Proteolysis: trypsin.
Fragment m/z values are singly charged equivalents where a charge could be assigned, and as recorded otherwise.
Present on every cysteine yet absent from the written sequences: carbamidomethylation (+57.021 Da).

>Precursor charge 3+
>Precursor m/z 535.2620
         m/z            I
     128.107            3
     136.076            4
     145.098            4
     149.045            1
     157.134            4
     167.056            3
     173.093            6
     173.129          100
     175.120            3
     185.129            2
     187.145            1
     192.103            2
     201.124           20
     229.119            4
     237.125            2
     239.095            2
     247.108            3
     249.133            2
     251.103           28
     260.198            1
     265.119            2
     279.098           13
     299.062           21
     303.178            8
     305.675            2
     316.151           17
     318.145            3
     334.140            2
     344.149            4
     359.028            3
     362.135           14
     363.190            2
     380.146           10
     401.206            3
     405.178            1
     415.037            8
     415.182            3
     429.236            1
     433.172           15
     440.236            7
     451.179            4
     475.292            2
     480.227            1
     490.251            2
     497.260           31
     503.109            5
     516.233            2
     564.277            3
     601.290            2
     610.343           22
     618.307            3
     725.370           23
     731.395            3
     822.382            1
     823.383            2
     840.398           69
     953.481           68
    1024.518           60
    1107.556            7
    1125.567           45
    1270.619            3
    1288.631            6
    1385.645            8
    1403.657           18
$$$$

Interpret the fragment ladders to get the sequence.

The uncharged mass of the precursor at m/z 535.2620 (3+) is 1602.764 Da.

From the C-terminus, the y series, with water plus one proton (19.018) as its origin:
y1 175.120: +156.102 = R
y? 303.178: +128.058 = a gap that could be Q, or A + G
y? 440.236: +137.058 = H
y? 497.260: +57.024 = G
y? 610.343: +113.083 = L/I
y? 725.370: +115.027 = D
y? 840.398: +115.028 = D
y? 953.481: +113.083 = L/I
y? 1024.518: +71.037 = A
y? 1125.567: +101.049 = T
y? 1288.631: +163.064 = Y
y? 1403.657: +115.026 = D
Beyond the last y ion, up to the whole peptide (MH+): 200.11 = a gap that could be L/I + S, or T + V

b ions: N-terminus first, starting mass one proton (1.007):
b2 201.124: +200.117 = a gap that could be L/I + S, or T + V
b3 316.151: +115.027 = D

These singly charged ions give only part of the sequence: <gap 200.117>DYTALDDLGH<gap 128.058>R. L is written for L/I.

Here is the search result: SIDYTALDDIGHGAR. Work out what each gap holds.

- SI: calculated 200.116, observed 200.117
- GA: calculated 128.059, observed 128.058
Whole peptide: calculated 1602.764 Da, measured 1602.764.

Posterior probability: 99%
Fragment annotation: 173.13 a2, 840.40 y8, 953.48 y9, 1024.52 y10, 1125.57 y11, 497.26 y5, 251.10 internal DY-CO, 725.37 y7, 610.34 y6, 201.12 b2, 1403.66 y13, 316.15 b3, 362.14 internal DYT-H2O, 279.10 internal DY, 380.15 internal DYT, 1385.65 y13-H2O, 303.18 y3, 440.24 y4, 1107.56 y11-H2O, 1288.63 y12, 173.09 internal TA, 136.08 imm. Y, 145.10 internal TA-CO, 229.12 internal ID, 157.13 internal AL-CO, 175.12 y1, 1270.62 y12-H2O, 401.21 internal TALD, 415.18 internal ALDD, 247.11 internal YT-H2O, 265.12 internal YT, 363.19 y7++, 237.13 internal YT-CO, 185.13 internal AL, 249.13 y5++, 305.68 y6++, 822.38 y8-H2O, 480.23 y5-NH3